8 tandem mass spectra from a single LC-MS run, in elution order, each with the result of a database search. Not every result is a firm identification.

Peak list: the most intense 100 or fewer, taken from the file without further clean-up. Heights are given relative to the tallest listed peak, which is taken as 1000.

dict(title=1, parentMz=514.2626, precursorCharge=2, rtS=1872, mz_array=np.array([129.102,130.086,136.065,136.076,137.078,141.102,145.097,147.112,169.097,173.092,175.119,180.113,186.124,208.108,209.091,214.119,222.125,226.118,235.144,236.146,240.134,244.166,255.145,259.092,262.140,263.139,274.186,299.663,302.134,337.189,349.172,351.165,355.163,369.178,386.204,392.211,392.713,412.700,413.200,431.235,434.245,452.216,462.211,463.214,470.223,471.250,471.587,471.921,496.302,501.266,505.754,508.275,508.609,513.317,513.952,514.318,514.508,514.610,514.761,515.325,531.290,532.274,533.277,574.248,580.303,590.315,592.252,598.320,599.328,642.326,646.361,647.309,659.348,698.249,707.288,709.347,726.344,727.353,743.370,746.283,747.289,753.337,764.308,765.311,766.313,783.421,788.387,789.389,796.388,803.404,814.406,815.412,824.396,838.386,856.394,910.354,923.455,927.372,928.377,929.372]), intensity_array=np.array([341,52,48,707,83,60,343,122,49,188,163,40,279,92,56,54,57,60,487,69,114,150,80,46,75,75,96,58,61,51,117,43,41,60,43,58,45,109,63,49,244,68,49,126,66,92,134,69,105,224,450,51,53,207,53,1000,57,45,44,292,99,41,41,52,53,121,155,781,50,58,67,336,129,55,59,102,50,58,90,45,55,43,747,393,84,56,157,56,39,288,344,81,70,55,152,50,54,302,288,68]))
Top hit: [-17.0265]-QKEQEQVR (90%)
Bond coverage: 5 of 7
Matched peaks: 175.119 y1, 274.186 y2, 531.290 y4, 659.348 y5, 788.387 y6, 240.134 b2, 369.178 b3, 642.326 y5-NH3, 222.125 b2-H2O, 351.165 b3-H2O, 505.754 p-NH3++, 789.389 y6 isotope

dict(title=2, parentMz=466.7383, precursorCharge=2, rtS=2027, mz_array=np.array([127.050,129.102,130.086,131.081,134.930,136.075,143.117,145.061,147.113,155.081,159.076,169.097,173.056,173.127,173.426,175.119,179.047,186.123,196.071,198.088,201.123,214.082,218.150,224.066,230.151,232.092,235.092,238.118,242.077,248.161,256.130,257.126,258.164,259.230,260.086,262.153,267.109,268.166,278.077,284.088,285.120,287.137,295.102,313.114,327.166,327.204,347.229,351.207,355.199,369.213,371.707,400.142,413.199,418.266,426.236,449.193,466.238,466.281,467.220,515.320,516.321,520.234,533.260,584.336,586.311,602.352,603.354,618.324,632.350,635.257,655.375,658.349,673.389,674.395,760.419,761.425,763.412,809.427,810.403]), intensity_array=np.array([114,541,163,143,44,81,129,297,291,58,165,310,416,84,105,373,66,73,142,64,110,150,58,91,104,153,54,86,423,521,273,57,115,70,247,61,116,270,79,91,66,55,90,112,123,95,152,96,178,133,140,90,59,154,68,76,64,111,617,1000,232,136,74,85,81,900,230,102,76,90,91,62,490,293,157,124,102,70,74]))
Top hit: DGSASPAVTK (99%)
Bond coverage: 8 of 9
Matched peaks: 147.113 y1, 248.161 y2, 347.229 y3, 418.266 y4, 515.320 y5, 258.164 y5++, 602.352 y6, 673.389 y7, 760.419 y8, 173.056 b2, 260.086 b3, 129.102 y1-H2O, 130.086 y1-NH3, 230.151 y2-H2O, 584.336 y6-H2O, 655.375 y7-H2O, 371.707 y8-H2O++, 242.077 b3-H2O, 313.114 b4-H2O, 400.142 b5-H2O, 145.061 a2, 232.092 a3, 131.081 internal SA-CO, 159.076 internal SA, 169.097 internal PA, 173.127 internal VT-CO, 201.123 internal VT, 238.118 internal ASP-H2O, 256.130 internal ASP, 268.166 internal PAV, 327.166 internal ASPA, 355.199 internal SPAV, 369.213 internal PAVT, 516.321 y5 isotope, 603.354 y6 isotope, 674.395 y7 isotope, 761.425 y8 isotope

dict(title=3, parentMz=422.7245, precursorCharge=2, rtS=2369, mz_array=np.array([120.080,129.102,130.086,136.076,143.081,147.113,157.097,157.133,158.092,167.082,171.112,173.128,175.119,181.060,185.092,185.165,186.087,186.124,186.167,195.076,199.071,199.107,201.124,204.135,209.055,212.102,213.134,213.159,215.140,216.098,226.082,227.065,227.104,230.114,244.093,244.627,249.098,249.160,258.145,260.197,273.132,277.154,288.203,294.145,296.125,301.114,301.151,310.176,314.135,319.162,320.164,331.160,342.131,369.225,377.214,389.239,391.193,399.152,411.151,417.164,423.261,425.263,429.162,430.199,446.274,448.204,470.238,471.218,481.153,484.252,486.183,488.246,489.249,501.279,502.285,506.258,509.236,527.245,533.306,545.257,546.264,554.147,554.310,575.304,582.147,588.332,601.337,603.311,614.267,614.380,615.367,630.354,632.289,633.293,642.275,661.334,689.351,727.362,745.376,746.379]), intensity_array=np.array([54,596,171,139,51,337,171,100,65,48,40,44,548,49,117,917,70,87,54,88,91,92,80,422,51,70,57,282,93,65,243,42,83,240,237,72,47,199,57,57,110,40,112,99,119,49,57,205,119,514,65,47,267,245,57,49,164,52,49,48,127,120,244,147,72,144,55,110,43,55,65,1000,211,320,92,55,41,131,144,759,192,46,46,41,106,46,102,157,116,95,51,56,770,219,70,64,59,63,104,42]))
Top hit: VLSPEDGK (99%)
Bond coverage: 7 of 7
Matched peaks: 147.113 y1, 204.135 y2, 319.162 y3, 448.204 y4, 545.257 y5, 273.132 y5++, 632.289 y6, 745.376 y7, 213.159 b2, 129.102 y1-H2O, 130.086 y1-NH3, 186.124 y2-H2O, 301.151 y3-H2O, 527.245 y5-H2O, 727.362 y7-H2O, 185.165 a2, 296.125 internal SPE-H2O, 314.135 internal SPE, 342.131 internal PED, 399.152 internal PEDG, 429.162 internal SPED, 186.167 a2 isotope, 320.164 y3 isotope, 546.264 y5 isotope, 633.293 y6 isotope, 746.379 y7 isotope

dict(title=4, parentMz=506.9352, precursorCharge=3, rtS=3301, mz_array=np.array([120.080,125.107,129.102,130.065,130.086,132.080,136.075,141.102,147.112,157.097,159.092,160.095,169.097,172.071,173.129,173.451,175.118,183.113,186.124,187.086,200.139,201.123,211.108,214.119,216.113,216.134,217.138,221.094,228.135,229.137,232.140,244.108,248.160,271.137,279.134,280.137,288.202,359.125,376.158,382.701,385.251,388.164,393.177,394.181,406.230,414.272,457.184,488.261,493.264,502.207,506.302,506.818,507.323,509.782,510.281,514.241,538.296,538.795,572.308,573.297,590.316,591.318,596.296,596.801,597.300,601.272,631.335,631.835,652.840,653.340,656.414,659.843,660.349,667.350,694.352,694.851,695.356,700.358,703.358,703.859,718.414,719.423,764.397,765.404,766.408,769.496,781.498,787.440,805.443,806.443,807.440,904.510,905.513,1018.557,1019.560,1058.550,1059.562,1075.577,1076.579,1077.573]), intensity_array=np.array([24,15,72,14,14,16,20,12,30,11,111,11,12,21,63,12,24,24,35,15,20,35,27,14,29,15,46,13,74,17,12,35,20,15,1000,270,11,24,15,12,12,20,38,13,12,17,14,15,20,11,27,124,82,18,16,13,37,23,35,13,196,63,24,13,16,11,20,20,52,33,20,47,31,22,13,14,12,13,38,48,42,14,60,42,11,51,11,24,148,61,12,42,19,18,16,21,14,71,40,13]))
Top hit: LSGWGNVSKPSGTTK (99%)
Bond coverage: 13 of 14
Matched peaks: 147.112 y1, 248.160 y2, 406.230 y4, 493.264 y5, 590.316 y6, 718.414 y7, 805.443 y8, 904.510 y9, 1018.557 y10, 509.782 y10++, 1075.577 y11, 538.296 y11++, 631.335 y12++, 659.843 y13++, 703.358 y14++, 201.123 b2, 129.102 y1-H2O, 130.086 y1-NH3, 572.308 y6-H2O, 573.297 y6-NH3, 787.440 y8-H2O, 1058.550 y11-NH3, 694.352 y14-H2O++, 694.851 y14-NH3++, 183.113 b2-H2O, 173.129 a2, 388.164 internal SGWG, 159.092 imm(W), 160.095 imm(W) isotope, 510.281 y10++ isotope, 538.795 y11++ isotope, 591.318 y6 isotope, 631.835 y12++ isotope, 660.349 y13++ isotope, 695.356 y14-NH3++ isotope, 703.859 y14++ isotope, 719.423 y7 isotope, 806.443 y8 isotope, 807.440 y8 2nd isotope, 905.513 y9 isotope, 1019.560 y10 isotope, 1059.562 y11-NH3 isotope, 1076.579 y11 isotope

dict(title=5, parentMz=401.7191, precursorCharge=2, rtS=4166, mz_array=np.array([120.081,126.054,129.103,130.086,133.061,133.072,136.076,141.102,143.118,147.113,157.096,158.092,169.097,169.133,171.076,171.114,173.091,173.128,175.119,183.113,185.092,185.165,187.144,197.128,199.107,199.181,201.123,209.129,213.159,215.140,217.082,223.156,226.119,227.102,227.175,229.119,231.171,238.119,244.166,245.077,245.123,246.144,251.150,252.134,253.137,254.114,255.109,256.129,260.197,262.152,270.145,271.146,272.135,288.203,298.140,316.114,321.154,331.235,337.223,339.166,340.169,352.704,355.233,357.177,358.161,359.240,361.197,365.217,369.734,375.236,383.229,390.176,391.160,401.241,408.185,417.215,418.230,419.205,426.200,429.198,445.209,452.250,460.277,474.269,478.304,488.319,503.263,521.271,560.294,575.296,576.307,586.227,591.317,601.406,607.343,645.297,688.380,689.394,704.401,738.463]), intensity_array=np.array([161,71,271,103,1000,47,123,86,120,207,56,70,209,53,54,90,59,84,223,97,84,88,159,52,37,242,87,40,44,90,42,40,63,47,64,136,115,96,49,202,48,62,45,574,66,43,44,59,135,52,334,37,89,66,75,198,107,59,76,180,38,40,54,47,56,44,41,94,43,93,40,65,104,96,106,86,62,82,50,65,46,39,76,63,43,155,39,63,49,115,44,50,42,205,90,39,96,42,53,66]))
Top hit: EDALNLK (60%) / EDAINLK (20%)
Mass alone cannot separate the I and L versions.
Matched peaks (first sequence): 147.113 y1, 260.197 y2, 244.166 y4++, 245.077 b2, 316.114 b3, 429.198 b4, 129.103 y1-H2O, 130.086 y1-NH3, 217.082 a2

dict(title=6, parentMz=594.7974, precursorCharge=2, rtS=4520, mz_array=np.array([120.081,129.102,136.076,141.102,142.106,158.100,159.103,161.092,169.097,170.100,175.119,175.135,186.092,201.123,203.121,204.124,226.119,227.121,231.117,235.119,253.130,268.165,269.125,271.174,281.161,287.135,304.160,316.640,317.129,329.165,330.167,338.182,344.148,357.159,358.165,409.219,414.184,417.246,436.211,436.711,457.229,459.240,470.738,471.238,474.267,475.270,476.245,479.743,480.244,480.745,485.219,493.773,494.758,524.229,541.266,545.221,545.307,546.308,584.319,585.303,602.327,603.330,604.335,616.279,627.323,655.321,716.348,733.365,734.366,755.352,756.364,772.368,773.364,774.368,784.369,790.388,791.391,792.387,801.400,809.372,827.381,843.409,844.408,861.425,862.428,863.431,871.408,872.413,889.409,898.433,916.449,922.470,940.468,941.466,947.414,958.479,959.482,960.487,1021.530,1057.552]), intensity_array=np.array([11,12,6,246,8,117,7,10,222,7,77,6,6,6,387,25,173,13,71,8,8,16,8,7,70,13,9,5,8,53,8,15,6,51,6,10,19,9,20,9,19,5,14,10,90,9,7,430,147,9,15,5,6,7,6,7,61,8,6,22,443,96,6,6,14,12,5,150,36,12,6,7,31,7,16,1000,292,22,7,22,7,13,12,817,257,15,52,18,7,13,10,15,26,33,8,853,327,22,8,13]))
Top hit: MVPAGMGAGLER (99%)
Bond coverage: 11 of 11
Matched peaks: 175.119 y1, 304.160 y2, 417.246 y3, 474.267 y4, 545.307 y5, 602.327 y6, 733.365 y7, 790.388 y8, 861.425 y9, 958.479 y10, 479.743 y10++, 1057.552 y11, 231.117 b2, 287.135 y2-NH3, 584.319 y6-H2O, 585.303 y6-NH3, 773.364 y8-NH3, 843.409 y9-H2O, 940.468 y10-H2O, 470.738 y10-H2O++, 203.121 a2, 141.102 internal PA-CO, 169.097 internal PA, 226.119 internal PAG, 268.165 internal VPA, 317.129 internal AGMG, 357.159 internal PAGM, 414.184 internal PAGMG, 485.219 internal PAGMGA, 142.106 internal PA-CO isotope, 170.100 internal PA isotope, 204.124 a2 isotope, 227.121 internal PAG isotope, 358.165 internal PAGM isotope, 471.238 y10-H2O++ isotope, 475.270 y4 isotope, 480.244 y10++ isotope, 480.745 y10++ 2nd isotope, 546.308 y5 isotope, 603.330 y6 isotope, 604.335 y6 2nd isotope, 734.366 y7 isotope, 774.368 y8-NH3 isotope, 791.391 y8 isotope, 844.408 y9-H2O isotope, 862.428 y9 isotope, 863.431 y9 2nd isotope, 959.482 y10 isotope, 960.487 y10 2nd isotope

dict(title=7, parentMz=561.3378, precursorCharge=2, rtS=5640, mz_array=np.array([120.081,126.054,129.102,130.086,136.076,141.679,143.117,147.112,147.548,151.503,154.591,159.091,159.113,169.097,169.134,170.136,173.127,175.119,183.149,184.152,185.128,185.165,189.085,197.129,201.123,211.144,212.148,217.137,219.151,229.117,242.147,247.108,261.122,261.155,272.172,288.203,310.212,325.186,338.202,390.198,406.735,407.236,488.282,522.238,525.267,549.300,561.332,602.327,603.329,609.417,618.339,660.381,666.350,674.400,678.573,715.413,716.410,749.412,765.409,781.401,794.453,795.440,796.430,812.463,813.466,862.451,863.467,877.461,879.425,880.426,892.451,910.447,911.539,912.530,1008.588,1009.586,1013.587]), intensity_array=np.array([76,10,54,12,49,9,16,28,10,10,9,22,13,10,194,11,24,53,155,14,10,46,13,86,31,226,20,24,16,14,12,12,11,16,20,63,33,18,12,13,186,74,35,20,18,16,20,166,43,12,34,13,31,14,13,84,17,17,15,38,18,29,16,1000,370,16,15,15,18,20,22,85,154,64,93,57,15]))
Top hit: IPVPINAELR (99%)
Bond coverage: 8 of 9
Matched peaks: 175.119 y1, 288.203 y2, 488.282 y4, 602.327 y5, 715.413 y6, 812.463 y7, 406.735 y7++, 911.539 y8, 1008.588 y9, 211.144 b2, 310.212 b3, 794.453 y7-H2O, 795.440 y7-NH3, 183.149 a2, 169.134 internal PV-CO, 197.129 internal PV, 325.186 internal PIN, 525.267 internal PINAE, 170.136 internal PV-CO isotope, 184.152 a2 isotope, 212.148 b2 isotope, 407.236 y7++ isotope, 603.329 y5 isotope, 716.410 y6 isotope, 813.466 y7 isotope, 1009.586 y9 isotope

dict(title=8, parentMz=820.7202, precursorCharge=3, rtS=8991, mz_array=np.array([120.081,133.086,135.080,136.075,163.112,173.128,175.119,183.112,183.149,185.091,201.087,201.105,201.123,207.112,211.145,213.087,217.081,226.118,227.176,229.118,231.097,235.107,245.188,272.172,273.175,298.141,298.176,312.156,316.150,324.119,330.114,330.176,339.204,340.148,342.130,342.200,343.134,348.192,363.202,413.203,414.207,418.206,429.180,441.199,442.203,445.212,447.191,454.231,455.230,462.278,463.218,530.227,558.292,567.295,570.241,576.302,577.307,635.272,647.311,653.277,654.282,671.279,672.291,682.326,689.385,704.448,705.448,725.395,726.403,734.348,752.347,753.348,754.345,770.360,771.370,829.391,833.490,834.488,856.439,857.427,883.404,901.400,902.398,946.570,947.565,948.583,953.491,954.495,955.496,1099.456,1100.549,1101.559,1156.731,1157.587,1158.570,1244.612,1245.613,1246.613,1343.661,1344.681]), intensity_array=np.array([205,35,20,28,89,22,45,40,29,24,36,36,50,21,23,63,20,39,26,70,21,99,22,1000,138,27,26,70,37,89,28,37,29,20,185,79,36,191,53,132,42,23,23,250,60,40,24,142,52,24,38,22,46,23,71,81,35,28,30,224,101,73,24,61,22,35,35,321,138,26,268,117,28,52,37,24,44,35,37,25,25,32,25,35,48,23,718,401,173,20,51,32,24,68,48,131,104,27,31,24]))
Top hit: [-17.0265]-QTEVETVMSEVSGFPMPQLDPR (99%)
Bond coverage: 14 of 21
Matched peaks: 175.119 y1, 272.172 y2, 725.395 y6, 363.202 y6++, 856.439 y7, 953.491 y8, 1100.549 y9, 1157.587 y10, 1244.612 y11, 213.087 b2, 342.130 b3, 441.199 b4, 570.241 b5, 770.360 b7, 901.400 b8, 324.119 b3-H2O, 653.277 b6-H2O, 752.347 b7-H2O, 1099.456 b10-H2O, 185.091 a2, 413.203 a4, 173.128 internal TV-CO, 183.112 internal TV-H2O, 201.123 internal TV, 217.081 internal SE, 226.118 internal PQ, 229.118 internal EV, 231.097 internal TE, 298.141 internal SEV-H2O, 316.150 internal SEV, 339.204 internal PQL, 447.191 internal VMSE, 454.231 internal PQLD, 567.295 internal PMPQL, 682.326 internal PMPQLD, 120.081 imm(F), 273.175 y2 isotope, 343.134 b3 isotope, 414.207 a4 isotope, 442.203 b4 isotope, 455.230 internal PQLD isotope, 654.282 b6-H2O isotope, 726.403 y6 isotope, 753.348 b7-H2O isotope, 754.345 b7-H2O 2nd isotope, 902.398 b8 isotope, 954.495 y8 isotope, 955.496 y8 2nd isotope, 1101.559 y9 isotope, 1245.613 y11 isotope, 1246.613 y11 2nd isotope

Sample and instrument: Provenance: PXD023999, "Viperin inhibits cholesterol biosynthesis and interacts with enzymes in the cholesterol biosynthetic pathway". Sampled organism(s): Homo sapiens. The study asks how the antiviral protein viperin affects cholesterol biosynthesis and which proteins it binds. FLAG-tagged viperin or empty vector was expressed in HEK293T cells, and anti-FLAG immunoprecipitates were analysed by label-free proteomics in triplicate to define the viperin interactome. Protein digestion was performed with trypsin. The spectra come from Orbitrap Fusion, and fragmentation was by HCD.